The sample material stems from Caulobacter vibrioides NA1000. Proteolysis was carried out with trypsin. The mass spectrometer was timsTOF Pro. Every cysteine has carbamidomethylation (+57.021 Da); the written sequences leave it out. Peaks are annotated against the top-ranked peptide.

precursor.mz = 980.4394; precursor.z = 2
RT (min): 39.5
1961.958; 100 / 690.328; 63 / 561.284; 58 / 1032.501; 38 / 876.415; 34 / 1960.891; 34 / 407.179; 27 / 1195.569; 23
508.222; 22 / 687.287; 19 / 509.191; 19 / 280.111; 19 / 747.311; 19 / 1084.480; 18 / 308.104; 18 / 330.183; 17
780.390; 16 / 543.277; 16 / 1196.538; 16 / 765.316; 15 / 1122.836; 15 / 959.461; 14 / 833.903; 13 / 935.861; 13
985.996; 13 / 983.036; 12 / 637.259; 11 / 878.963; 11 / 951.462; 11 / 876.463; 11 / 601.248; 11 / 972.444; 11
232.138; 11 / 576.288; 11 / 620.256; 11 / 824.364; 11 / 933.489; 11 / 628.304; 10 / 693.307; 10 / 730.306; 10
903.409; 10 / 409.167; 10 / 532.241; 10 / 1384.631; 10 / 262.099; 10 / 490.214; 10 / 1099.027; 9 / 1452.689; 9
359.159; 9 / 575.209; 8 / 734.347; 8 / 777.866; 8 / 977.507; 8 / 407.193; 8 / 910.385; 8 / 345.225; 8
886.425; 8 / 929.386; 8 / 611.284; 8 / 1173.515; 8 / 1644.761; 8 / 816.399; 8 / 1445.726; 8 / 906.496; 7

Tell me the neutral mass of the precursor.
With 1.00728 as the proton mass, (m/z − 1.00728) × 2 = 1958.864 Da.

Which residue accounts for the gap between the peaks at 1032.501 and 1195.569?
Taking the difference yields 163.068, in agreement with tyrosine (Y), residue mass 163.063.

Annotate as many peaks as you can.
| m/z | ion |
|---|---|
| 232.138 | y2+ |
| 280.111 | a2+ |
| 308.104 | b2+ |
| 359.159 | internal-TEQ |
| 407.179 | b3+ |
| 490.214 | b4-H2O+ |
| 508.222 | b4+ |
| 543.277 | y5-H2O+ |
| 561.284 | y5+ |
| 637.259 | b5+ |
| 690.328 | y6+ |
| 747.311 | b6-H2O+ |
| 765.316 | b6+ |
| 876.415 | y7+ |
| 910.385 | b7-H2O+ |
| 1032.501 | y9+ |
| 1084.480 | b9+ |
| 1195.569 | y10+ |

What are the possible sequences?
CFVTEQYGVWEPTMGR (high, 99%)